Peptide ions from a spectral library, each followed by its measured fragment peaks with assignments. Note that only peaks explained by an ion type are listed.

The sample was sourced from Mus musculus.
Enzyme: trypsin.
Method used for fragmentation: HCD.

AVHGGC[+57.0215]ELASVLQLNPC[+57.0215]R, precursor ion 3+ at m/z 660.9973
432.202 60 y3
546.246 89 y4
659.323 95 y5
711.288 76 b7
787.391 100 y6
824.370 31 b8
895.405 35 b9
900.478 69 y7
964.436 85 b10-H2O
982.450 33 b10
1063.515 54 b11-H2O
1081.506 29 b11
Assignment confidence: firm